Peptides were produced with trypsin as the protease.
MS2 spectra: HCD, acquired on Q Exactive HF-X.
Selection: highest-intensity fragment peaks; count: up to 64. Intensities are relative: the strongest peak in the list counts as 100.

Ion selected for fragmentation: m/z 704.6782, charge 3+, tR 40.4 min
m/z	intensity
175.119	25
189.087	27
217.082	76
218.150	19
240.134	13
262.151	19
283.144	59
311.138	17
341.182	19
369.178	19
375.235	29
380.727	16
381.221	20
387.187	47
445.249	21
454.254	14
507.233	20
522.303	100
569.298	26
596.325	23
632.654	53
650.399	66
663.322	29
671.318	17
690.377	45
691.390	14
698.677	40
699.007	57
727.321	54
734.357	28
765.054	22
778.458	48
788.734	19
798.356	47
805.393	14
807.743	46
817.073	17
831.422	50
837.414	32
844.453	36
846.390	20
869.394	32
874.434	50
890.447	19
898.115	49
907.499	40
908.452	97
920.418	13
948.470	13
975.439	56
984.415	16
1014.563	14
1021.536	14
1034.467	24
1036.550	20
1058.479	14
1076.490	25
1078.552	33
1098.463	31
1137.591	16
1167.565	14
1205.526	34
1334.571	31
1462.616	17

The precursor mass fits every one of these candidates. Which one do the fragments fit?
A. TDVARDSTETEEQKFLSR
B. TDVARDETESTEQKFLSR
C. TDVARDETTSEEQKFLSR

The answer is TDVARDSTETEEQKFLSR, option A.

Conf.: very high, 99%
Peaks accounted for:
y1: 175.119
a2: 189.087
b2: 217.082
y2: 262.151
b4-H2O: 369.178
y3: 375.235
y6-H2O²⁺: 380.727
y6-NH3²⁺: 381.221
b4: 387.187
y7-H2O²⁺: 445.249
y7²⁺: 454.254
y4: 522.303
y9²⁺: 569.298
y16³⁺: 632.654
y5: 650.399
prec-H2O³⁺: 698.677
prec-NH3³⁺: 699.007
y6: 778.458
b8: 846.390
b15²⁺: 869.394
y7: 907.499
y16²⁺: 948.470
b9: 975.439
y8: 1036.550
b10-H2O: 1058.479
b10: 1076.490
y9: 1137.591
b11: 1205.526
b12: 1334.571
b13: 1462.616
Probably mixed in: SEIGIAM[+15.9949]GSGTAVAK, 2+, precursor 704.36. Ions: y2 218.150, y8 690.377, y9 837.414, y10 908.452, y11 1021.536, y12 1078.552